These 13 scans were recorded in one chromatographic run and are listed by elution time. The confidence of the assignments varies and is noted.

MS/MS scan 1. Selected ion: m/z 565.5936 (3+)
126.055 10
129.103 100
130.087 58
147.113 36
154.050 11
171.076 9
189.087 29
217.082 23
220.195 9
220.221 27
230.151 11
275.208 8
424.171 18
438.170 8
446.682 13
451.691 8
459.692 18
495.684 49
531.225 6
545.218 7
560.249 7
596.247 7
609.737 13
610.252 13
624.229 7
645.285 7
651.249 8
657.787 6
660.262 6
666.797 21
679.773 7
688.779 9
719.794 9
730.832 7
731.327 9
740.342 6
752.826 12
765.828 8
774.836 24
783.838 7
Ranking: {"SELNQQHDVETTKK with a calcium ion in place of two protons (+37.947 Da); the site is not settled": "90%"}
Peak labels:
126.055 10 ?
129.103 100 y1-H2O
130.087 58 y1-NH3
147.113 36 y1
154.050 11 ?
171.076 9 ?
189.087 29 a2
217.082 23 b2
220.195 9 ?
220.221 27 ?
230.151 11 y4-H2O²⁺
275.208 8 y2
424.171 18 ?
438.170 8 ?
446.682 13 ?
451.691 8 ?
459.692 18 ?
495.684 49 b8²⁺
531.225 6 ?
545.218 7 b9²⁺
560.249 7 ?
596.247 7 ?
609.737 13 b10²⁺
610.252 13 ?
624.229 7 ?
645.285 7 ?
651.249 8 ?
657.787 6 ?
660.262 6 b11²⁺
666.797 21 ?
679.773 7 ?
688.779 9 ?
719.794 9 ?
730.832 7 ?
731.327 9 ?
740.342 6 ?
752.826 12 ?
765.828 8 b13-H2O²⁺
774.836 24 b13²⁺
783.838 7 ?

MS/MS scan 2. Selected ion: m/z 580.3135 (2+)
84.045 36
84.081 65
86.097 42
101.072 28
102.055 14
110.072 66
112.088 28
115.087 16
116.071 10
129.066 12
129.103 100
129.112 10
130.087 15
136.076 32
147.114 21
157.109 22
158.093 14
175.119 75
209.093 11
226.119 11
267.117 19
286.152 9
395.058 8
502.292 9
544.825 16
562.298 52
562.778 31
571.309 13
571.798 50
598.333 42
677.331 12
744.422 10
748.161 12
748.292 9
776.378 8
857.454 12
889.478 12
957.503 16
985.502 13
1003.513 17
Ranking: {"RNIVDTSAQR": "99%"}
Peak labels:
84.045 36 Q-NH3 immonium
84.081 65 ?
86.097 42 L/I immonium
101.072 28 Q immonium
102.055 14 ?
110.072 66 ?
112.088 28 R-NH3 immonium
115.087 16 ?
116.071 10 ?
129.066 12 ?
129.103 100 ?
129.112 10 a1
130.087 15 ?
136.076 32 ?
147.114 21 ?
157.109 22 y1-H2O
158.093 14 y1-NH3
175.119 75 y1
209.093 11 ?
226.119 11 ?
267.117 19 ?
286.152 9 y2-NH3
395.058 8 ?
502.292 9 ?
544.825 16 ?
562.298 52 y5
562.778 31 ?
571.309 13 parent-H2O²⁺
571.798 50 parent-NH3²⁺
598.333 42 b5
677.331 12 y6
744.422 10 ?
748.161 12 ?
748.292 9 ?
776.378 8 y7
857.454 12 b8
889.478 12 y8
957.503 16 ?
985.502 13 b9
1003.513 17 y9

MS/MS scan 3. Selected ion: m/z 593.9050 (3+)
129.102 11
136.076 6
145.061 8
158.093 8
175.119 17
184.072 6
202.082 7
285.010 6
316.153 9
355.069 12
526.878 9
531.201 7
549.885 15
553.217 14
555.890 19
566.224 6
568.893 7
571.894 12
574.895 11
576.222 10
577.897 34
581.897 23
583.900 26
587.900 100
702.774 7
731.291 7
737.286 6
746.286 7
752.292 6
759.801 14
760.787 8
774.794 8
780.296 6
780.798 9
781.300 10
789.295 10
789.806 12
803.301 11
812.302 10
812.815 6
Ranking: unidentified

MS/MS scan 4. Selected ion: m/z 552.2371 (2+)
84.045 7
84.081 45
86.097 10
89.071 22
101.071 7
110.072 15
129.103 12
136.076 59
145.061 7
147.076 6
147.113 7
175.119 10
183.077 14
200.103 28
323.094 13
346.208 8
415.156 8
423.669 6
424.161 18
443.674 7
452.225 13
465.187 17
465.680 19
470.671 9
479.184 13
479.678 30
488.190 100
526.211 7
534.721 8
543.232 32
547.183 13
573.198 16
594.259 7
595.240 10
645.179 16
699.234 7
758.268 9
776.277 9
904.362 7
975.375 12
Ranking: {"AQYEDIAQK with a calcium ion in place of two protons (+37.947 Da) (unlocalised)": "90%"}
Peak labels:
84.045 7 E-H2O immonium
84.081 45 K-NH3 immonium
86.097 10 L/I immonium
89.071 22 ?
101.071 7 Q immonium
110.072 15 ?
129.103 12 y1-H2O
136.076 59 Y immonium
145.061 7 ?
147.076 6 ?
147.113 7 y1
175.119 10 ?
183.077 14 b2-NH3
200.103 28 b2
323.094 13 ?
346.208 8 y3
415.156 8 ?
423.669 6 ?
424.161 18 ?
443.674 7 ?
452.225 13 ?
465.187 17 ?
465.680 19 ?
470.671 9 ?
479.184 13 ?
479.678 30 ?
488.190 100 ?
526.211 7 ?
534.721 8 ?
543.232 32 parent-H2O²⁺
547.183 13 ?
573.198 16 ?
594.259 7 y5-H2O
595.240 10 y5-NH3
645.179 16 b5
699.234 7 ?
758.268 9 b6
776.277 9 ?
904.362 7 ?
975.375 12 ?

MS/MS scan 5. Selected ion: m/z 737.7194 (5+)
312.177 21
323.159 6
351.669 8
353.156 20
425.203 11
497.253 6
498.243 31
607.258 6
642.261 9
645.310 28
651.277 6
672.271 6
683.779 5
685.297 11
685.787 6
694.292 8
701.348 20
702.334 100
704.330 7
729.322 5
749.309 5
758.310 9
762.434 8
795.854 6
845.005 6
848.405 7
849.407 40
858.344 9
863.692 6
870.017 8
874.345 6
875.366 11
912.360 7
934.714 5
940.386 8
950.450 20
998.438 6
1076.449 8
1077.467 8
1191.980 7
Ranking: {"SHQSSYGQHGSGSSQSSGYGQHGSSSGQTFGFGQ(deam)HR": "85%"}
Peak labels:
312.177 21 y2
323.159 6 y5²⁺
351.669 8 y6²⁺
353.156 20 b3
425.203 11 y7²⁺
497.253 6 ?
498.243 31 y4
607.258 6 b12²⁺
642.261 9 b13-NH3²⁺
645.310 28 y5
651.277 6 ?
672.271 6 b6-H2O
683.779 5 ?
685.297 11 y6-NH3
685.787 6 ?
694.292 8 b14²⁺
701.348 20 ?
702.334 100 y6
704.330 7 ?
729.322 5 ?
749.309 5 b15-H2O²⁺
758.310 9 b15²⁺
762.434 8 ?
795.854 6 y15²⁺
845.005 6 ?
848.405 7 ?
849.407 40 y7
858.344 9 b8-NH3
863.692 6 ?
870.017 8 ?
874.345 6 ?
875.366 11 b8
912.360 7 ?
934.714 5 ?
940.386 8 ?
950.450 20 y8
998.438 6 y19²⁺
1076.449 8 ?
1077.467 8 ?
1191.980 7 ?

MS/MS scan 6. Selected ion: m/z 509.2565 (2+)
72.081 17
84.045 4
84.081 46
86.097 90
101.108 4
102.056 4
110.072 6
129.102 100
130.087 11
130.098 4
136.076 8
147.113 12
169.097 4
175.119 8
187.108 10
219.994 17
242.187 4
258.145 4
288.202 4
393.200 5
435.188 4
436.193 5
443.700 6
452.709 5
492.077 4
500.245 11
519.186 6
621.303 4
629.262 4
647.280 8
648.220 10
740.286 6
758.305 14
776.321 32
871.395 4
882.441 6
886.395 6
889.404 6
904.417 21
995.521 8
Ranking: {"IKEWYEK plus a sodium ion in place of a proton (+21.982 Da), site not determined": "90%"}
Peak labels:
72.081 17 ?
84.045 4 E-H2O immonium
84.081 46 K-NH3 immonium
86.097 90 L/I immonium
101.108 4 K immonium
102.056 4 E immonium
110.072 6 ?
129.102 100 y1-H2O
130.087 11 y1-NH3
130.098 4 ?
136.076 8 Y immonium
147.113 12 y1
169.097 4 ?
175.119 8 ?
187.108 10 ?
219.994 17 ?
242.187 4 b2
258.145 4 y2-H2O
288.202 4 ?
393.200 5 ?
435.188 4 ?
436.193 5 ?
443.700 6 ?
452.709 5 y6²⁺
492.077 4 ?
500.245 11 parent-H2O²⁺
519.186 6 ?
621.303 4 ?
629.262 4 ?
647.280 8 ?
648.220 10 ?
740.286 6 ?
758.305 14 y5-H2O
776.321 32 y5
871.395 4 b6
882.441 6 ?
886.395 6 ?
889.404 6 ?
904.417 21 y6
995.521 8 ?

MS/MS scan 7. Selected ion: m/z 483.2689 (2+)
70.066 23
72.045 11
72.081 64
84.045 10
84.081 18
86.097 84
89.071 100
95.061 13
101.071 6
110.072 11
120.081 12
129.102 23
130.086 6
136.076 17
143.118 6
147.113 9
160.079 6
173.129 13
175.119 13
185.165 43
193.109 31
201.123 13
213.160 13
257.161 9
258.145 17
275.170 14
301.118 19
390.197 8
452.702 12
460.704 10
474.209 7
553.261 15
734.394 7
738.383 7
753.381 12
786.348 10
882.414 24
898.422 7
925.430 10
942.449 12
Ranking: {"VLTVYN(deam)QK": "99%"}
Peak labels:
70.066 23 ?
72.045 11 ?
72.081 64 V immonium
84.045 10 Q-NH3 immonium
84.081 18 K-NH3 immonium
86.097 84 L/I immonium
89.071 100 ?
95.061 13 ?
101.071 6 Q immonium
110.072 11 ?
120.081 12 ?
129.102 23 y1-H2O
130.086 6 y1-NH3
136.076 17 Y immonium
143.118 6 ?
147.113 9 y1
160.079 6 ?
173.129 13 int. TV-CO
175.119 13 ?
185.165 43 a2
193.109 31 ?
201.123 13 int. TV
213.160 13 b2
257.161 9 y2-H2O
258.145 17 y2-NH3
275.170 14 y2
301.118 19 ?
390.197 8 y3
452.702 12 ?
460.704 10 ?
474.209 7 ?
553.261 15 y4
734.394 7 ?
738.383 7 ?
753.381 12 y6
786.348 10 ?
882.414 24 ?
898.422 7 ?
925.430 10 ?
942.449 12 ?

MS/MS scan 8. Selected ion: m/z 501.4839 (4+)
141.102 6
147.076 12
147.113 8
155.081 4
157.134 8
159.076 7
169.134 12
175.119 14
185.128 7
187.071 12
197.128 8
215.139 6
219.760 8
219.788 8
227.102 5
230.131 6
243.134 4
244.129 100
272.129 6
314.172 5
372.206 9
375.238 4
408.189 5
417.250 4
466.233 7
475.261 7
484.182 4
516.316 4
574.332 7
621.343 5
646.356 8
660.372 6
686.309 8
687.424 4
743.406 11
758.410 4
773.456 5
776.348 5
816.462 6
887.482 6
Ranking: none found

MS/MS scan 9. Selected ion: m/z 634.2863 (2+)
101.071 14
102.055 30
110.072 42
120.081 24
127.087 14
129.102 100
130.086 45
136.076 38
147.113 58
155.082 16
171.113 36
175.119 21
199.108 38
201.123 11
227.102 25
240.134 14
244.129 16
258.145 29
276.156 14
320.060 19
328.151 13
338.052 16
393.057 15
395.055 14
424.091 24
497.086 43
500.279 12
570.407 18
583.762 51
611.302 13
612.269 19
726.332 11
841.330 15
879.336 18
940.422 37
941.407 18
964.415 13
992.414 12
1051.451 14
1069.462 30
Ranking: {"TPEVDDEALEK plus a sodium ion in place of a proton (+21.982 Da), site not determined": "90%"}
Peak labels:
101.071 14 ?
102.055 30 E immonium
110.072 42 ?
120.081 24 ?
127.087 14 ?
129.102 100 y1-H2O
130.086 45 y1-NH3
136.076 38 ?
147.113 58 y1
155.082 16 ?
171.113 36 a2
175.119 21 ?
199.108 38 b2
201.123 11 ?
227.102 25 int. PE
240.134 14 ?
244.129 16 ?
258.145 29 y2-H2O
276.156 14 y2
320.060 19 ?
328.151 13 b3
338.052 16 ?
393.057 15 ?
395.055 14 ?
424.091 24 ?
497.086 43 ?
500.279 12 ?
570.407 18 ?
583.762 51 y10²⁺
611.302 13 y5
612.269 19 ?
726.332 11 y6
841.330 15 ?
879.336 18 b8
940.422 37 y8
941.407 18 ?
964.415 13 ?
992.414 12 b9
1051.451 14 y9-H2O
1069.462 30 y9

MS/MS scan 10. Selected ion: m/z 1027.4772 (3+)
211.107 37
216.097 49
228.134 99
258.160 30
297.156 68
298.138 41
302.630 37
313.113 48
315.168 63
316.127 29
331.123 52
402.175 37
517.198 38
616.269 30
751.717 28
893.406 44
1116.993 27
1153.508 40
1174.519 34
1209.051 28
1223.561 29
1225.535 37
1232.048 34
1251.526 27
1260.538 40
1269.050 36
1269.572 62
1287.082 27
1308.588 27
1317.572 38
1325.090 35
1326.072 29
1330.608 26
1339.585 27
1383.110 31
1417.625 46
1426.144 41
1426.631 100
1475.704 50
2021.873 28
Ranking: no reliable match

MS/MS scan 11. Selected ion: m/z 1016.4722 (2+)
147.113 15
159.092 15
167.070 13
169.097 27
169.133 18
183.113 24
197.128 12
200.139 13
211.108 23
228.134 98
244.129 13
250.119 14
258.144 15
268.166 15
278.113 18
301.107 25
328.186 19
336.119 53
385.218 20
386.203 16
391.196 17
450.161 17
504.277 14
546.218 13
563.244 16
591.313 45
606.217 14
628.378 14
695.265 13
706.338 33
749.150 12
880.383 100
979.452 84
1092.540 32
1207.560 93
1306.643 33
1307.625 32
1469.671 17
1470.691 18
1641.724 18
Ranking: {"LNYGDYVDIVC(pam)DSTQQK": "90%"}
Peak labels:
147.113 15 y1
159.092 15 ?
167.070 13 ?
169.097 27 ?
169.133 18 ?
183.113 24 ?
197.128 12 ?
200.139 13 a2
211.108 23 b2-NH3
228.134 98 b2
244.129 13 ?
250.119 14 int. NY-CO
258.144 15 y2-NH3
268.166 15 ?
278.113 18 int. NY
301.107 25 ?
328.186 19 int. VDI
336.119 53 int. YGD
385.218 20 y3-H2O
386.203 16 y3-NH3
391.196 17 b3
450.161 17 int. NYGD
504.277 14 y4
546.218 13 b5-NH3
563.244 16 b5
591.313 45 y5
606.217 14 ?
628.378 14 ?
695.265 13 ?
706.338 33 y6
749.150 12 ?
880.383 100 y7
979.452 84 y8
1092.540 32 y9
1207.560 93 y10
1306.643 33 y11
1307.625 32 ?
1469.671 17 y12
1470.691 18 ?
1641.724 18 y14

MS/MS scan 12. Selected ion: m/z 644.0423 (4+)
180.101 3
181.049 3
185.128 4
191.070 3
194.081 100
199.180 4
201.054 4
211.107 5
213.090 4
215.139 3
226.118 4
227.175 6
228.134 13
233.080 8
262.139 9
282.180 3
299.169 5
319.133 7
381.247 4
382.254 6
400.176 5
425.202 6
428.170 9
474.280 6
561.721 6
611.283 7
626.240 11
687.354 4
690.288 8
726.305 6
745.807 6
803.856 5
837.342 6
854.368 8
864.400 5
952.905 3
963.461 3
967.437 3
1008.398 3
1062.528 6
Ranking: {"VQALEEANNDLENKIQDWYDK with a calcium ion in place of two protons (+37.947 Da) (unlocalised)": "40%"}
Peak labels:
180.101 3 ?
181.049 3 ?
185.128 4 ?
191.070 3 ?
194.081 100 ?
199.180 4 ?
201.054 4 ?
211.107 5 b2-NH3
213.090 4 ?
215.139 3 ?
226.118 4 ?
227.175 6 ?
228.134 13 b2
233.080 8 ?
262.139 9 y2
282.180 3 ?
299.169 5 b3
319.133 7 ?
381.247 4 ?
382.254 6 ?
400.176 5 ?
425.202 6 y3
428.170 9 ?
474.280 6 ?
561.721 6 ?
611.283 7 y4
626.240 11 ?
687.354 4 ?
690.288 8 ?
726.305 6 y5
745.807 6 ?
803.856 5 b14²⁺
837.342 6 y6-NH3
854.368 8 y6
864.400 5 ?
952.905 3 ?
963.461 3 ?
967.437 3 y7
1008.398 3 ?
1062.528 6 ?

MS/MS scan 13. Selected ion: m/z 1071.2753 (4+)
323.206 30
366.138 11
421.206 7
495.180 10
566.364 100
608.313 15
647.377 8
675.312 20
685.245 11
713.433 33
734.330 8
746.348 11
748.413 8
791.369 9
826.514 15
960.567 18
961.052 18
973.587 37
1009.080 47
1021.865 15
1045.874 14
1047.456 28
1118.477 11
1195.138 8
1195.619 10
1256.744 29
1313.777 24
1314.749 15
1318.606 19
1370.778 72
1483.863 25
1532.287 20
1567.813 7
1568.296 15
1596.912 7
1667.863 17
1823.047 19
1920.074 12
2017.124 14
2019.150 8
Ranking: unknown

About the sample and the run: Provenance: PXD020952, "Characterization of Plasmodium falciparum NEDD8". Material from Plasmodium falciparum D10 was analysed. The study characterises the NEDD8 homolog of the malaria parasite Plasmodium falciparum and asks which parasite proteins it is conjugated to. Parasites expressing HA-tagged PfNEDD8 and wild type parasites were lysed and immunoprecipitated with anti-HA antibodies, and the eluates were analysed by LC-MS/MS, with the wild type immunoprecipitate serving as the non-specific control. Conditions of this sample: strain: D10; material: asexual erythrocytic stage parasites (saponin-isolated); genotype: expressing HA-tagged PfNEDD8; treatment: anti-HA immunoprecipitation; medium: RPMI1640-albumax in human erythrocytes; time: asynchronous culture; extract: anti-HA immunoprecipitate, in-gel trypsin digest. Protease: trypsin. Data were collected with HCD fragmentation on Q Exactive HF.